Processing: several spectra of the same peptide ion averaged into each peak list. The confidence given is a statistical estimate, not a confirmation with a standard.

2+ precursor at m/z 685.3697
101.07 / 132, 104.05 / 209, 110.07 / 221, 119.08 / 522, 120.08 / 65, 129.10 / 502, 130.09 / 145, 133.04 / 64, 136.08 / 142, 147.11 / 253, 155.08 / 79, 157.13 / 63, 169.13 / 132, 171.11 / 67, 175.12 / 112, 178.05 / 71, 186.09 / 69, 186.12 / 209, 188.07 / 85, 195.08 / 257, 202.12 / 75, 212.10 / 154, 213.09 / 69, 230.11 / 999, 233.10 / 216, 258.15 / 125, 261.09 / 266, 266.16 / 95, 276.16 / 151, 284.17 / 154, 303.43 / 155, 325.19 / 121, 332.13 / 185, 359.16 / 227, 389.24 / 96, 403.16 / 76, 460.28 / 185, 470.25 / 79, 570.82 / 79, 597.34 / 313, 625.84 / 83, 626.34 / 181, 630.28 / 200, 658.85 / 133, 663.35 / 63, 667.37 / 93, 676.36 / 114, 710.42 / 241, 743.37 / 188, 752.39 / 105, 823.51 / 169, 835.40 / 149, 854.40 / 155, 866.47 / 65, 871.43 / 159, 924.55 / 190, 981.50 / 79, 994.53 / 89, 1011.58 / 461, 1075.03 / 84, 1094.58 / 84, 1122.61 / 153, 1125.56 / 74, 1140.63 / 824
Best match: TQESTLLHAIEK
Confidence in the match: 0.99
PTMs: none
Calculated monoisotopic mass: 1368.7249 Da
Cleavages seen: 10 of 11
Ion assignments: 230.11 b_2, 1140.63 y_10, 129.10 y_1-H2O, 1011.58 y_9, 597.34 y_5, 147.11 y_1, 710.42 y_6, 359.16 b_3, 110.07 imm H, 924.55 y_8, 460.28 y_4, 626.34 y_11-NH3²⁺, 823.51 y_7, 212.10 b_2-H2O, 1122.61 y_10-H2O, 276.16 y_2, 130.09 y_1-NH3, 101.07 imm Q, 258.15 y_2-H2O, 676.36 p-H2O²⁺, 389.24 y_3, 1094.58 b_10, 625.84 y_11-H2O²⁺, 981.50 b_9, 570.82 y_10²⁺, 202.12 a_2, 213.09 b_2-NH3

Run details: The sample under study is from Escherichia coli. Note that fragmentation was by HCD.